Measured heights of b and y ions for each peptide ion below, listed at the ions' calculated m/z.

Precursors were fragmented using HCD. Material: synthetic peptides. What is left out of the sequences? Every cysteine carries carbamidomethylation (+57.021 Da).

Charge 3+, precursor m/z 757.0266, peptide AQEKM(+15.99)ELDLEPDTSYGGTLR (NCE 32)
[175.119, 73] = y1,
[200.103, 114] = b2,
[288.203, 10] = y2,
[329.146, 49] = b3,
[367.163, 7] = b6++,
[389.251, 8] = y3,
[423.705, 23] = b7++,
[446.272, 51] = y4,
[457.241, 25] = b4,
[481.218, 132] = b8++,
[503.294, 290] = y5,
[533.762, 351] = y10++,
[537.760, 27] = b9++,
[602.282, 10] = b10++,
[604.276, 31] = b5,
[666.357, 244] = y6,
[733.319, 64] = b6,
[753.389, 252] = y7,
[846.403, 89] = b7,
[854.437, 444] = y8,
[961.430, 291] = b8,
[969.464, 282] = y9,
[1066.516, 1000] = y10,
[1074.514, 66] = b9,
[1195.559, 45] = y11,
[1203.556, 92] = b10,
[1423.670, 7] = y13

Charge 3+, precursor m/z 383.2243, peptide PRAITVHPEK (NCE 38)
[127.584, 17] = b2++,
[147.113, 534] = y1,
[163.103, 74] = b3++,
[187.108, 90] = y3++,
[219.645, 23] = b4++,
[254.161, 809] = b2,
[255.637, 143] = y4++,
[270.169, 26] = b5++,
[276.155, 402] = y2,
[325.198, 436] = b3,
[373.208, 1000] = y3,
[388.232, 40] = b7++,
[438.282, 373] = b4,
[510.267, 59] = y4,
[539.330, 865] = b5,
[638.398, 736] = b6,
[775.457, 155] = b7

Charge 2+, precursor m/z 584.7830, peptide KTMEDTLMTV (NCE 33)
[118.086, 267] = y1,
[219.134, 1000] = y2,
[230.150, 30] = b2,
[350.174, 54] = y3,
[361.190, 31] = b3,
[490.233, 64] = b4,
[526.244, 42] = b9++,
[605.260, 137] = b5,
[706.308, 287] = b6,
[819.392, 775] = b7,
[950.432, 409] = b8,
[1051.480, 63] = b9

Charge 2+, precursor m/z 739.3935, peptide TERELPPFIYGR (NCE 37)
[175.119, 260] = y1,
[231.098, 140] = b2,
[232.140, 76] = y2,
[363.693, 227] = b6++,
[376.708, 37] = y6++,
[387.199, 168] = b3,
[395.204, 105] = y3,
[412.219, 150] = b7++,
[425.235, 162] = y7++,
[485.753, 48] = b8++,
[508.288, 72] = y4,
[516.241, 175] = b4,
[542.295, 21] = b9++,
[624.348, 354] = y10++,
[629.325, 255] = b5,
[655.356, 51] = y5,
[688.870, 57] = y11++,
[726.378, 31] = b6,
[752.409, 250] = y6,
[849.462, 1000] = y7,
[962.546, 252] = y8,
[970.499, 334] = b8,
[1083.583, 120] = b9,
[1091.588, 231] = y9,
[1246.647, 19] = b10,
[1303.668, 42] = b11

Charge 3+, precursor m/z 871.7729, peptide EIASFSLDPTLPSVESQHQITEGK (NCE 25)
[147.113, 19] = y1,
[204.134, 59] = y2,
[243.134, 308] = b2,
[314.171, 144] = b3,
[333.177, 31] = y3,
[401.203, 113] = b4,
[434.225, 97] = y4,
[514.262, 33] = y9++,
[547.309, 40] = y5,
[548.271, 35] = b5,
[578.783, 13] = y10++,
[635.304, 57] = b6,
[671.833, 9] = y12++,
[675.367, 32] = y6,
[720.360, 392] = y13++,
[748.388, 28] = b7,
[776.902, 73] = y14++,
[812.426, 34] = y7,
[827.426, 40] = y15++,
[863.415, 82] = b8,
[875.952, 1000] = y16++,
[933.466, 430] = y17++,
[940.485, 9] = y8,
[990.008, 172] = y18++,
[1027.517, 42] = y9,
[1033.524, 365] = y19++,
[1034.005, 413] = b19++,
[1107.058, 163] = y20++,
[1150.574, 141] = y21++,
[1156.559, 43] = y10,
[1186.092, 123] = y22++,
[1255.628, 13] = y11,
[1342.660, 18] = y12,
[1439.713, 326] = y13,
[1552.797, 15] = y14,
[1750.897, 21] = y16

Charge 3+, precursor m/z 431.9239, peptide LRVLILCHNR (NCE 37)
[175.119, 632] = y1,
[213.614, 129] = y3++,
[270.192, 231] = b2,
[289.162, 324] = y2,
[293.629, 71] = y4++,
[350.171, 26] = y5++,
[369.261, 255] = b3,
[426.221, 454] = y3,
[482.345, 1000] = b4,
[586.251, 666] = y4,
[595.429, 632] = b5,
[699.336, 325] = y5,
[708.513, 109] = b6,
[812.420, 43] = y6

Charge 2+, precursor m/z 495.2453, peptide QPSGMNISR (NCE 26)
[175.119, 165] = y1,
[262.151, 573] = y2,
[310.663, 21] = y5++,
[375.235, 288] = y3,
[382.690, 132] = y7++,
[431.216, 89] = y8++,
[489.278, 1000] = y4,
[620.318, 202] = y5,
[677.340, 241] = y6,
[764.372, 647] = y7,
[861.425, 39] = y8